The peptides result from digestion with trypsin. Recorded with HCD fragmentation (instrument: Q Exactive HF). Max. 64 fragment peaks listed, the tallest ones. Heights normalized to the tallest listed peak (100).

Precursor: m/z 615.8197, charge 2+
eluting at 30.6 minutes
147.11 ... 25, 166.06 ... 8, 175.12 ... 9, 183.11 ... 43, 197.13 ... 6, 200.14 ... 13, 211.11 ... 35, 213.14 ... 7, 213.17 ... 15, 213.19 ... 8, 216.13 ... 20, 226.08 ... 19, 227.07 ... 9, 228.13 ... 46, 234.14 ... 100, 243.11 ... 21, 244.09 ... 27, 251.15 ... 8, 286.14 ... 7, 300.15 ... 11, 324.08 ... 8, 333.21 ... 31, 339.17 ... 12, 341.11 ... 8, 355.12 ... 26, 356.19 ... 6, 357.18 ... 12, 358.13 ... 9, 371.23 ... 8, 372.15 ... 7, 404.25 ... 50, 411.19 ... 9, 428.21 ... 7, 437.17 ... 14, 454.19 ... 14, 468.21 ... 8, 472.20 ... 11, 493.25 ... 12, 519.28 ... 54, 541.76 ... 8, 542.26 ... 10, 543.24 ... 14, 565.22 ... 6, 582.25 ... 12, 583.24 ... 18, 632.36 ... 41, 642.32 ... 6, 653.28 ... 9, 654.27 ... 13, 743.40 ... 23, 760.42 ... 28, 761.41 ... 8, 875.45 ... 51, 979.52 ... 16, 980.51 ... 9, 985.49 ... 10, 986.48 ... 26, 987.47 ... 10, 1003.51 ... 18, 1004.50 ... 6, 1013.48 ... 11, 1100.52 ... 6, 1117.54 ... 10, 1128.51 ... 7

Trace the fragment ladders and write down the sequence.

In neutral form, the 2+ precursor at m/z 615.8197 has a mass of 1229.625 Da.

y ions, from the C-terminus, starting at water plus a proton (19.018):
y1 147.11: +128.09 = K
y2 234.14: +87.03 = S
y3 333.21: +99.07 = V
y4 404.25: +71.04 = A
y5 519.28: +115.03 = D
y6 632.36: +113.08 = L/I
y7 760.42: +128.06 = Q
y8 875.45: +115.03 = D
y9 1003.51: +128.06 = Q
y10 1117.54: +114.03 = N
Whole peptide (MH+) minus the last y ion: 113.09 = L/I

b series, N-terminal end first, starting from the mass of a proton (1.007):
b2 228.13: +227.12 = a gap (could be A + R, or L/I + N, or Q + V, in either order)
b3 356.19: +128.06 = Q

The matching sequence is LNQDQLDAVSK, which has a calculated mass of 1229.625 Da. The steps do not tell L from I, so the letters chosen there are not shown by the ladders.

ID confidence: very high, 99%
Interpreted peaks:
y1: 147.11
a2: 200.14
b2-NH3: 211.11
y2-H2O: 216.13
b2: 228.13
y2: 234.14
internal NQ: 243.11
internal QD: 244.09
internal DAV: 286.14
internal LDA: 300.15
y3: 333.21
b3-NH3: 339.17
b3: 356.19
internal DQL: 357.18
internal NQD: 358.13
internal QDQ: 372.15
y4: 404.25
internal QLDA: 428.21
b4-NH3: 454.19
internal DQLD: 472.20
y9-H2O++: 493.25
y5: 519.28
b5-NH3: 582.25
y6: 632.36
y7-NH3: 743.40
y7: 760.42
y8: 875.45
y9-H2O: 985.49
y9-NH3: 986.48
y9: 1003.51
y10-NH3: 1100.52
y10: 1117.54